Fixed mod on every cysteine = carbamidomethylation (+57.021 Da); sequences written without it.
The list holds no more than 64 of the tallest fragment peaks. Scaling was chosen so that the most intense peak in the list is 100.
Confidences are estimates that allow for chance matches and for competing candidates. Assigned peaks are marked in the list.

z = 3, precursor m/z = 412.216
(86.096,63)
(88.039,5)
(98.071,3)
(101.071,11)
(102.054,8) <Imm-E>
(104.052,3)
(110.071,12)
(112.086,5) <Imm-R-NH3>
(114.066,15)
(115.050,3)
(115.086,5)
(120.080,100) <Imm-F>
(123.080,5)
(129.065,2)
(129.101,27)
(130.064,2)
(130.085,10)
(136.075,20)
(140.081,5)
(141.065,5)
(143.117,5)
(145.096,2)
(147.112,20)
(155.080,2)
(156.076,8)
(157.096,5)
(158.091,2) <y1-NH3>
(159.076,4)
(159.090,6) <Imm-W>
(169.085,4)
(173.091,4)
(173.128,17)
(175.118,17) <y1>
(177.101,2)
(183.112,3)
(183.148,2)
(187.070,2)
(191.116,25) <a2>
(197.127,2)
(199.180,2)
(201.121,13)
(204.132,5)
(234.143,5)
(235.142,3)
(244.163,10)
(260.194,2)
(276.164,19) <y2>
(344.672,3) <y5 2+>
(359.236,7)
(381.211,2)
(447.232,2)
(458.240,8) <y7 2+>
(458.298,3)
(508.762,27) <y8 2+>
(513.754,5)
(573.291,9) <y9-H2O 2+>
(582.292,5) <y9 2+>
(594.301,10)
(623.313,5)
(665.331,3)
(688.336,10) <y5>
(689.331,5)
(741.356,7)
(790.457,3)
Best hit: AFTARPWETR
Posterior probability: 0.99
Chemical formula: C56H83N17O15
Theoretical neutral mass: 1233.6255 Da
Share of listed intensity explained: 40%
Backbone bonds with an ion: 6 of 9
Protein match: NADH-ubiquinone oxidoreductase 75 kDa subunit, mitochondrial (Ndufs1, Q91VD9)
Position in protein: 237-246
Observed mass: 1233.626 Da
Cleavage: one end was not made by the enzyme
Order not shown by the fragments: A4-R5, P6-E8

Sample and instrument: Sample from Mus musculus. Sample conditions: treatment: proximity labeling with Lamp1 bait. Proteins were proteolysed with trypsin. The instrument in this experiment was Q Exactive; ions were fragmented by HCD.